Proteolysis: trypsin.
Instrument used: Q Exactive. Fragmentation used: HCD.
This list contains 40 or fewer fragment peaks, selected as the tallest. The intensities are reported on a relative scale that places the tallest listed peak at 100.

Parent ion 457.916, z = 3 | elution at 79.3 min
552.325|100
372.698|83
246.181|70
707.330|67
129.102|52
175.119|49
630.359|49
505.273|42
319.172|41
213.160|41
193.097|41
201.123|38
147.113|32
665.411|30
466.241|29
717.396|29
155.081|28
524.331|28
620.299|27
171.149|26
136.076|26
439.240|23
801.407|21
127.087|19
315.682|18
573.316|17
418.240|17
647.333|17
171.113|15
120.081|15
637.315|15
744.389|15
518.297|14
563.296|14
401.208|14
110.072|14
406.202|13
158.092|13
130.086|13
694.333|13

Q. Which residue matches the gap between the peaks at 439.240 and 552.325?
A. Gap 113.085: leucine or isoleucine (L/I), residue mass 113.084.

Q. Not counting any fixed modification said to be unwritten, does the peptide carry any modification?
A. No, nothing to report.

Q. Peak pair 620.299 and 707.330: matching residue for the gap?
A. Difference 87.031, in line with serine (S) (residue mass 87.032).

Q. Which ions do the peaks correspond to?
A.
175.119 → y1
319.172 → y3
418.240 → y4
505.273 → y5
620.299 → y6
707.330 → y7
439.240 → b5
552.325 → b6
665.411 → b7
158.092 → y1-NH3
524.331 → a6

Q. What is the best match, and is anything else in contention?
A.
1) RPAGGLISDSVGSR	0.99